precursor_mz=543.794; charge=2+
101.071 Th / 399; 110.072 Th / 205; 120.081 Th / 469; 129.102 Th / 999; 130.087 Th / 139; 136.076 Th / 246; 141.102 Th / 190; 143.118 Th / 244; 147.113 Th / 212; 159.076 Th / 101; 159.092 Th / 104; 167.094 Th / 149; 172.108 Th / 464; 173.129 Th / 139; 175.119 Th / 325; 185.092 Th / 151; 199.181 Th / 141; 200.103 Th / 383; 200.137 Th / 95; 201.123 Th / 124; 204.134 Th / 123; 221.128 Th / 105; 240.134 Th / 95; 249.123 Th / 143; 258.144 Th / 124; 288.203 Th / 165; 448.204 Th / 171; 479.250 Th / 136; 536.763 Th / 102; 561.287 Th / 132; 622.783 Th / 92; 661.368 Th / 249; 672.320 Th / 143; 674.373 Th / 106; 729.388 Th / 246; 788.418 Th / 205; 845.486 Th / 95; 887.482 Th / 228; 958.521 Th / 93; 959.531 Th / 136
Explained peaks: a(1) = 101.071, y(1)-H2O = 129.102, y(1)-NH3 = 130.087, y(1) = 147.113, a(2) = 172.108, b(2) = 200.103, y(2)-H2O = 258.144, y(4) = 448.204, y(5) = 561.287, y(6) = 674.373, y(7) = 788.418, y(8) = 887.482, y(9) = 958.521
Peptide call: [Carbamidomethyl]-AAVNLLGDEK - 0.85
Modifications: carbamidomethylation on the N-terminus | Molecular formula: C46H79N13O17 | Calculated monoisotopic mass: 1085.5717 Da | Backbone bonds with an ion: 7 of 9 | Measured neutral mass: 1085.573 Da | Order not shown by the fragments: G7-E9

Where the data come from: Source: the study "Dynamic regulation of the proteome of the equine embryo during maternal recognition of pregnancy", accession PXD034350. Derived from Equus caballus. The study examines how the proteome and transcriptome of the equine embryo change during maternal recognition of pregnancy. Embryos were collected by uterine flushing from mares on days 10 to 13 after ovulation, and proteins were compared mainly between small (≤5 mm) and large (≥7 mm) embryos. The sample: material: embryo (conceptus). Proteolytic enzyme: trypsin. Fragmentation was carried out by HCD, with Q Exactive HF as the instrument.